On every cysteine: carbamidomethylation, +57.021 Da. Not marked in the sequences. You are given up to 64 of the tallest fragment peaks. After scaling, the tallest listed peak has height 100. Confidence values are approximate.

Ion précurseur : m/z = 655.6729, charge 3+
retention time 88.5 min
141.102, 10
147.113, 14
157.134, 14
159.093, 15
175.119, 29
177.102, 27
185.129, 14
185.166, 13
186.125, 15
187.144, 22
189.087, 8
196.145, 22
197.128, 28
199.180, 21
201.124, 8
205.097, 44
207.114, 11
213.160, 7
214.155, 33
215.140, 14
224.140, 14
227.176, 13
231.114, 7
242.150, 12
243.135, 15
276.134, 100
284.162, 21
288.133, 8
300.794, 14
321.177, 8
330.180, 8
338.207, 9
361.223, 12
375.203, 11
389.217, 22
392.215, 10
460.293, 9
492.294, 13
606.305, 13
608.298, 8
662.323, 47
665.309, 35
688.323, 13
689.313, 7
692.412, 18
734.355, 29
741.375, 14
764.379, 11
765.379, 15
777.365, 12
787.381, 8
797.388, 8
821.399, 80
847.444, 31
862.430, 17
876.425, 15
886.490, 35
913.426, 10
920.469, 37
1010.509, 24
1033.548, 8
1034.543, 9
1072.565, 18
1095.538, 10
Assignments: y1 +R (175.12) | y4 +FVA (492.29) | y6 +TV (692.41) | y8 +GH (886.49) | y9 +W (1072.57) | y13++ (741.38) | y15++ +LE (862.43) | b2 +QL (242.15) | y14-NH3++ (797.39) | b2-H2O (224.14) | b3-NH3 (338.21) | b8-NH3 (876.43) | a2 (214.16) | immonium W (159.09)
Interpretation: QLLEASNHWGHTVFVAR 90%
Mods: none | Molecular formula: C89H133N27O24 | Theoretical neutral mass: 1964.0017 Da | Bonds covered: 7 of 16 | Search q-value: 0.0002 | Residues whose order the peaks leave open: Q1-L2, L3-E4, A5-H8, G10-H11, T12-V13, F14-A16
Further peaks fit a co-eluting peptide: GFALVGVGSEASSK/2 at m/z 654.84, with y1 (147.11) | b2 (205.10) | b3 (276.13) | y3 (321.18) | b4 (389.22) | y4 (392.22) | y7 (665.31) | y8 (764.38) | y9 (821.40) | y10 (920.47) | y11 (1033.55)

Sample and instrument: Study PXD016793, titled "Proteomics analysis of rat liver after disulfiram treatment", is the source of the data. The biological source of the sample is Rattus norvegicus. Recorded for this sample: strain: Sprague-Dawley; material: liver; treatment: disulfiram; dose: 100 mg/kg body weight; medium: standard diet; time: 12 weeks. Peptides were generated by digestion with trypsin. Acquisition: HCD on Q Exactive.